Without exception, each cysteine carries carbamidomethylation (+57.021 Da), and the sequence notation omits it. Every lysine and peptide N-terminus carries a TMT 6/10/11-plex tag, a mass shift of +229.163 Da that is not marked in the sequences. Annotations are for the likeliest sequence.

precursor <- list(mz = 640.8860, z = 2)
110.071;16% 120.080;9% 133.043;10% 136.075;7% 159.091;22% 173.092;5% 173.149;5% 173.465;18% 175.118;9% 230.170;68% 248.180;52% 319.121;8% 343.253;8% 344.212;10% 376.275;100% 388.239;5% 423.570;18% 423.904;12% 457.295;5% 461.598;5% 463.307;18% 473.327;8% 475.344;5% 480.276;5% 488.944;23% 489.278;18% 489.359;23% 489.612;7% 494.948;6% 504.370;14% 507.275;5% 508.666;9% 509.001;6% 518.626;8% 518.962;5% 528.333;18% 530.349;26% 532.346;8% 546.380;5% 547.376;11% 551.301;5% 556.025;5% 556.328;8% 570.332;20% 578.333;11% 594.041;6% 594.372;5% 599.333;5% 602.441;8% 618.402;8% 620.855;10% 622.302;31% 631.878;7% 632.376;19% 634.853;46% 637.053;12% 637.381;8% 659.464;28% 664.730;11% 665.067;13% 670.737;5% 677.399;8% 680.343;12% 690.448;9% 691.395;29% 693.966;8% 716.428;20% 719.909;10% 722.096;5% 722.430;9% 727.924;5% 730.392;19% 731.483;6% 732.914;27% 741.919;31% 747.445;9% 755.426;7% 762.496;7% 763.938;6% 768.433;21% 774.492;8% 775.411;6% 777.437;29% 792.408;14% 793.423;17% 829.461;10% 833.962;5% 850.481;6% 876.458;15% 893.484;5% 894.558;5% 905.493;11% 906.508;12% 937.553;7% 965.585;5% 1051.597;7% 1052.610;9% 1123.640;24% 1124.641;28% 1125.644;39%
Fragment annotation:
y1	376.275
whole tag	230.170
b3	622.302
y4	659.464
y2	489.359
parent-NH3++	632.376
b5	792.408
b6	905.493
b1	344.212
y5	774.492
y3	602.441
parent-H2O++	631.878
Imm-Y	136.075
y6	937.553
b2	507.275
Best candidate: NYN(deam)GLIK
Certainty: near certain
Theoretical neutral mass: 1279.7542 Da
Precursor error: +2.5 ppm
Share of listed intensity explained: 25%
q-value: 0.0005
Species: Chaetomium thermophilum
Precursor neutral mass: 1279.757 Da
Residues whose order the peaks leave open: none

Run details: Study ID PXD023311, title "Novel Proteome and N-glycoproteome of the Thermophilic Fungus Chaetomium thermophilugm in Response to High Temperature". The sample was sourced from Thermochaetoides thermophila. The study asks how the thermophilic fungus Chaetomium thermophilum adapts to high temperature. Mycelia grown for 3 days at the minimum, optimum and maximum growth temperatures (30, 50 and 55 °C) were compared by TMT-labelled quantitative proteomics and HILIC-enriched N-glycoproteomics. Recorded for this sample: strain: CGMCC 3.17990; material: mycelium; medium: CCM medium; time: 3 days growth; temperature: 30, 50 and 55 °C mixed in one TMT set; fraction: 6. The peptides result from digestion with trypsin. Instrument = Q Exactive Plus; fragmentation = HCD.